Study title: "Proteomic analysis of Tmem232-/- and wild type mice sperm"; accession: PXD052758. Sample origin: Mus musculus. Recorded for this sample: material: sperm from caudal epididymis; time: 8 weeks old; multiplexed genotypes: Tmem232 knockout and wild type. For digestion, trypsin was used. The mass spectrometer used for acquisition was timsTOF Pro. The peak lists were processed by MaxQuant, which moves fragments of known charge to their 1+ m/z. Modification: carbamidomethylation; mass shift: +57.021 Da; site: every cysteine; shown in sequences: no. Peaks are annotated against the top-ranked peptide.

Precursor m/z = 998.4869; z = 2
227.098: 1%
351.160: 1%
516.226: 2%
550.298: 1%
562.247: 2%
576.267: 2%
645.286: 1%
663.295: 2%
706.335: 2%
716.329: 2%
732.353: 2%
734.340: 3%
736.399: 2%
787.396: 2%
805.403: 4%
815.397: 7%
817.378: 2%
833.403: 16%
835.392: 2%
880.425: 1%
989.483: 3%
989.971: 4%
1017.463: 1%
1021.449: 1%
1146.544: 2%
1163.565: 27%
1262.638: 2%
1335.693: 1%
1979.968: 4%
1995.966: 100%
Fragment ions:
550.298 → y_4
736.399 → y_6
1163.565 → y_10
1262.638 → y_11
805.403 → y_14++
516.226 → b_4
663.295 → b_5
734.340 → b_6
833.403 → b_7
1146.544 → y_10-NH3
732.353 → y_13-NH3++
645.286 → b_5-H2O
716.329 → b_6-H2O
815.397 → b_7-H2O
706.335 → a_6
989.483 → prec-H2O++
989.971 → prec-NH3++
1995.966 → prec
Putative peptide: EKEEFAVPENSSVQQFK
ID confidence: 90%
Mods: none
Monoisotopic mass: 1994.9585 Da
Share of listed intensity explained: 90%
Source protein: Ubiquilin-1 (Ubqln1, Q8R317)
Protein's organism: Mus musculus
Neutral mass: 1994.959 Da